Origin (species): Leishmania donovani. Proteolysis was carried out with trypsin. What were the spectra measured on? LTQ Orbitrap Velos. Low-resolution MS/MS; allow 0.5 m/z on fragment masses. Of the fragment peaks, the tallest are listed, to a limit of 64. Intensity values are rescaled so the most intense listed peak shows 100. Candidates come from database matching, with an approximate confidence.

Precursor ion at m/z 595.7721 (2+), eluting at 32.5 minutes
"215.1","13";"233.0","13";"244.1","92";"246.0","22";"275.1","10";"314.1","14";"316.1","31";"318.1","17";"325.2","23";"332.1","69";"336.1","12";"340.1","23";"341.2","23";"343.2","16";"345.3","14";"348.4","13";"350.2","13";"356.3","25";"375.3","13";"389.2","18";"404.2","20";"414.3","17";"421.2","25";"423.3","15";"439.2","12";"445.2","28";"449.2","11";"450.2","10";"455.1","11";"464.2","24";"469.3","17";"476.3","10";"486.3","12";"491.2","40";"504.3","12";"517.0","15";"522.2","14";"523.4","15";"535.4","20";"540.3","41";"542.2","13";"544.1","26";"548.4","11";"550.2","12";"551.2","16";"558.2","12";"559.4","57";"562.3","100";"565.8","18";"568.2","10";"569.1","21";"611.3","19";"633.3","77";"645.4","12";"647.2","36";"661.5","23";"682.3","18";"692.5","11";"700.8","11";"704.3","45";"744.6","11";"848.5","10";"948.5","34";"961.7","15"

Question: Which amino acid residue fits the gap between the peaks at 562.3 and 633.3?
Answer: Gap of 71.0 observed, consistent with residue mass 71.0 for alanine (A).

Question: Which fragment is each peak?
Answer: 491.2 (y4+), 562.3 (y5+), 633.3 (y6+), 704.3 (y7+), 948.5 (y9+), 558.2 (b5+), 244.1 (y2-H2O+), 340.1 (b3-H2O+), 469.3 (b4-H2O+), 540.3 (b5-H2O+), 611.3 (b6-H2O+), 682.3 (b7-H2O+), 215.1 (a2+)

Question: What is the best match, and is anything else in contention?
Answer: ELDEAAANDSR (secure, 99%)

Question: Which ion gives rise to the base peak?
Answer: m/z 562.3 is assigned as y5+, that is, the last 5 residues (ANDSR), charge 1+.